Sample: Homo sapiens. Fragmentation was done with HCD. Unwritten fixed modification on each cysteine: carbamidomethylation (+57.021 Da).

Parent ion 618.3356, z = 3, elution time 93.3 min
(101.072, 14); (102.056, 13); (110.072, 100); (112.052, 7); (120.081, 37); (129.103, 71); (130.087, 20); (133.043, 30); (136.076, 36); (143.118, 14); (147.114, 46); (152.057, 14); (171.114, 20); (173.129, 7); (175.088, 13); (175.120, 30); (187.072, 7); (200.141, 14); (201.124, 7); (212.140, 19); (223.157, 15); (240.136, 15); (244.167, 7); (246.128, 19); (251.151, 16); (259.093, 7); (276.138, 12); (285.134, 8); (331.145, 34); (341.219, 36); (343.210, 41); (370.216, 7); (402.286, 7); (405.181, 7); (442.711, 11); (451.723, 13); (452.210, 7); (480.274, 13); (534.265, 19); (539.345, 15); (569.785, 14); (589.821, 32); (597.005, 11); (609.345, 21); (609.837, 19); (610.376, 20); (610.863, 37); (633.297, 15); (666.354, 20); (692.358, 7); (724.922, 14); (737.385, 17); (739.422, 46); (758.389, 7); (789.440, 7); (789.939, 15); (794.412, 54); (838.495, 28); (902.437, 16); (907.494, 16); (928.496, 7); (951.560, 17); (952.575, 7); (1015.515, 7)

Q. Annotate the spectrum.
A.
147.114  y1 +K
402.286  y3 +VR
539.345  y4 +H
610.376  y5 +A
739.422  y6 +E
370.216  y6^2
838.495  y7 +V
610.863  y11^2
724.922  y13^2 +EV
789.440  y14^2 +E
276.138  b2 +M[+15.9949]K
405.181  b3 +E
633.297  b5 +EV
902.437  b8 +PTA
451.723  b8^2
1015.515  b9 +L
129.103  y1-H2O
130.087  y1-NH3
212.140  b2-CH4SO
666.354  b6-CH4SO
442.711  b8-H2O^2
597.005  prec-CH4SO^3
102.056  immonium E
110.072  immonium H

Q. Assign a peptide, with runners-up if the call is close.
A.
* M[+15.9949]KEEVPTALVEAHVRK 0.99

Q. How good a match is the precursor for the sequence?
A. Error in ppm: -1.5 (calculated m/z 618.3365).

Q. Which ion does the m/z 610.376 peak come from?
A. It is y5 at m/z 610.376: the last 5 residues (AHVRK), charge 1+.

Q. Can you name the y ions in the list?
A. y1, y3, y4, y5, y6, y7, y11, y13 and y14.

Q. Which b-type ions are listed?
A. b2, b3, b5, b8 and b9.